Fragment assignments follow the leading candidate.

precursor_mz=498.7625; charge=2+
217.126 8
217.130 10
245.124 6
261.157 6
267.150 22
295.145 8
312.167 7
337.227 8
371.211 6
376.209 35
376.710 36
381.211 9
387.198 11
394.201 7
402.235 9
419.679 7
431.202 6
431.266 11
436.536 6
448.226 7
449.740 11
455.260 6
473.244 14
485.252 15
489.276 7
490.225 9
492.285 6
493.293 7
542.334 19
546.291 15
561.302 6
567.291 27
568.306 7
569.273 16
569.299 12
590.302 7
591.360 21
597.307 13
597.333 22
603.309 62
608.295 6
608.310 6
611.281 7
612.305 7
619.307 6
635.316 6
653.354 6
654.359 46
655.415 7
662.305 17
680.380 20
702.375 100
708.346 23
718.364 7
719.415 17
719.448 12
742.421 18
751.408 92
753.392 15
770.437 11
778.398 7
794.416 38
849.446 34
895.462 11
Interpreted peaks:
261.16 y2 +NK
431.27 y4 +GI
546.29 y5 +N[+0.9840]
603.31 y6 +G
702.38 y7 +V
849.45 y8 +F
295.15 b2 +FF
376.21 b3-H2O
718.36 b7-H2O
267.15 a2
Proposed sequence: FFVGN[+0.9840]GINK - confident
Molecular formula: C47H69N11O13; Matched intensity: 29%; Cleavages seen: 6 of 8

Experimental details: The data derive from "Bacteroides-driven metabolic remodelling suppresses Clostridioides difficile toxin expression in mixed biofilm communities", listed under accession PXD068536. The sample is from Phocaeicola dorei CL02T00C15. The study asks how Bacteroides species change Clostridioides difficile toxin expression in mixed biofilms. Proteomics compares Phocaeicola (Bacteroides) dorei biofilms grown alone with biofilms co-cultured with C. difficile, three biological replicates each. Conditions of this sample: strain: CL02T00C15; medium: SAB+ broth. Proteolysis was carried out with trypsin. The measurements were made on timsTOF Pro.